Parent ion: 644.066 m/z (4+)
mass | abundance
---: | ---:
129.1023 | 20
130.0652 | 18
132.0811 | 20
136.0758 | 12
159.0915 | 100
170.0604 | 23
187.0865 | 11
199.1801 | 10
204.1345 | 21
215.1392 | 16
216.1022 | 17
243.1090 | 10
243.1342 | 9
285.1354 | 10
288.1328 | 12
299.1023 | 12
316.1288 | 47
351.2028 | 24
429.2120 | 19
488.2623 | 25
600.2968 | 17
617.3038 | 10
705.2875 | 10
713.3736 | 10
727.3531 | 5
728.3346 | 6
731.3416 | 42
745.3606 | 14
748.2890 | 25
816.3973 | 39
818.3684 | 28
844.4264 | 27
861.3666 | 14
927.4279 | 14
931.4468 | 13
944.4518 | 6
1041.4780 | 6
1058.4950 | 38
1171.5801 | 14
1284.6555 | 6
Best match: (carb)-SMGGKEDLIWELLNQAQEHFGK [65%]
Labelled peaks:
y1-H2O+	129.1023
imm(W)	159.0915
y2+	204.1345
internal-EL-CO	215.1392
internal-NQ	243.1090
internal-EL	243.1342
internal-HF	285.1354
internal-WE-CO	288.1328
internal-WE	316.1288
y3+	351.2028
internal-IWE	429.2120
y4+	488.2623
y5+	617.3038
y6-H2O+	727.3531
y6-NH3+	728.3346
y6+	745.3606
b7+	748.2890
y7+	816.3973
b8+	861.3666
y8-NH3+	927.4279
y8+	944.4518
y9-NH3+	1041.4780
y9+	1058.4950
y10+	1171.5801
y11+	1284.6555

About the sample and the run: The sample derives from Homo sapiens. Experimental condition: material: serum; clinical group: HLA-conferred type 1 diabetes risk. Peptides were produced with trypsin as the protease. Instrument: Q Exactive HF (fragmentation by HCD).